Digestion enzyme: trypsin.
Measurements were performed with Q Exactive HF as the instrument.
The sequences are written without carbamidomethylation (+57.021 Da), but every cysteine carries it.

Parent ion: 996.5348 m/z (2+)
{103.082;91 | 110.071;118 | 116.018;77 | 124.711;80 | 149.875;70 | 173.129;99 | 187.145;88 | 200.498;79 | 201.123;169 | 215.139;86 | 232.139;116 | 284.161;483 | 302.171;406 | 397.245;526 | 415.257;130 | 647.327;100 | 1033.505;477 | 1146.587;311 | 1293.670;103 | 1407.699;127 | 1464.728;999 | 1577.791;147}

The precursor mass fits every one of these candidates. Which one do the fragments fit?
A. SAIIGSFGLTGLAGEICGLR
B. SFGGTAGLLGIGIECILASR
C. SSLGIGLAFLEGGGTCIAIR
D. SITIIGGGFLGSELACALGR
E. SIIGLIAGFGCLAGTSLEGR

SITIIGGGFLGSELACALGR, choice D.

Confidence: high, 99%
Ion assignments:
- y2+, 232.139
- y6+, 647.327
- y10+, 1033.505
- y11+, 1146.587
- y12+, 1293.670
- y14+, 1407.699
- y15+, 1464.728
- y16+, 1577.791
- b2+, 201.123
- b3+, 302.171
- b4+, 415.257
- b3-H2O+, 284.161
- b4-H2O+, 397.245
- a2+, 173.129
- internal-IT-CO, 187.145
- internal-IT, 215.139